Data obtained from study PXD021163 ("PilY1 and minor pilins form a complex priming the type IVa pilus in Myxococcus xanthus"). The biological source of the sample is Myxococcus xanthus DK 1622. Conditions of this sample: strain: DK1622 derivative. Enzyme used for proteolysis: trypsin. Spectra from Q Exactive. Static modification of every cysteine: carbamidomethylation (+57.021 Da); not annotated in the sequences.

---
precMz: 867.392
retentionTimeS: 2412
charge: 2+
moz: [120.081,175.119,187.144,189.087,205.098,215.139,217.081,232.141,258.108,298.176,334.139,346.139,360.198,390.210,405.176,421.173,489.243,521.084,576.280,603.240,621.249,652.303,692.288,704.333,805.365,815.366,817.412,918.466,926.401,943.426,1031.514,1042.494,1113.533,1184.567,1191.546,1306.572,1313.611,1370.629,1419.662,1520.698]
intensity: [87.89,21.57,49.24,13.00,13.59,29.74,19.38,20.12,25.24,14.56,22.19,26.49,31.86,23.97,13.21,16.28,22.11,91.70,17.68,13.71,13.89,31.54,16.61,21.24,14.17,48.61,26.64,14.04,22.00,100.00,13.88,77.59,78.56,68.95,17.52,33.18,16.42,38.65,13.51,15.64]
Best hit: DTFGEAAVQYYEQGR
Assignment confidence: very strong
Mods: none
Monoisotopic mass: 1732.7693 Da
Intensity explained: 68%
Bond coverage: 13 of 14
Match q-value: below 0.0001
Taxon: Myxococcus xanthus
Neutral mass: 1732.769 Da
Stretches of unproven order: D1-T2
Peak assignments: 120.08 is immonium F; 175.12 is y1; 189.09 is a2; 205.10 is int(FG); 217.08 is b2; 232.14 is y2; 258.11 is int(EQ); 334.14 is int(FGE); 346.14 is b3-H2O; 360.20 is y3; 405.18 is int(FGEA); 421.17 is b4; 489.24 is y4; 603.24 is b6-H2O; 621.25 is b6; 652.30 is y5; 692.29 is b7; 815.37 is y6; 926.40 is y7-NH3; 943.43 is y7; 1042.49 is y8; 1113.53 is y9; 1184.57 is y10; 1313.61 is y11; 1370.63 is y12